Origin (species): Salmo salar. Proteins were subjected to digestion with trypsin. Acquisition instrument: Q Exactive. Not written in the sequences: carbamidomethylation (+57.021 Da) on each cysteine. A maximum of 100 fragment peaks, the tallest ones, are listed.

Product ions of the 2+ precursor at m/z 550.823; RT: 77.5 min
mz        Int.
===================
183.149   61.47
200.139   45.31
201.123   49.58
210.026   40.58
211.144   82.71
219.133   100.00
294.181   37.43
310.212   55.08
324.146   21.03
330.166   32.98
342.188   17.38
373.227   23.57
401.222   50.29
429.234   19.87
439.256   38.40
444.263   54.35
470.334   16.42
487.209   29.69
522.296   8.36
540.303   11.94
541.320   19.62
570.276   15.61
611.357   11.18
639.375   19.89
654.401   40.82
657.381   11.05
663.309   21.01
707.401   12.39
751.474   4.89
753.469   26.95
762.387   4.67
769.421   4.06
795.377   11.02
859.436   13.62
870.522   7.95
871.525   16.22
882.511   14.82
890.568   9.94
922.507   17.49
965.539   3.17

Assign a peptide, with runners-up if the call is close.
#1 AKLMPIVETV, very high

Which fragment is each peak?
219.133 [y2], 211.144 [internal PI], 183.149 [internal PI-CO], 310.212 [internal PIV], 444.263 [b4], 201.123 [y2-H2O], 200.139 [b2], 654.401 [b6], 439.256 [internal PIVE], 330.166 [y3-H2O], 753.469 [b7], 373.227 [internal KLM], 639.375 [y6-H2O], 429.234 [y4-H2O], 541.320 [b5], 882.511 [b8], 540.303 [internal PIVET], 657.381 [y6], 965.539 [b9-H2O]

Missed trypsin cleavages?
1, namely after K2.

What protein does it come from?
Apolipoprotein A-I (APOA1, B5XBH3), residues 181 to 190.

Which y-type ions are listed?
y2 and y6.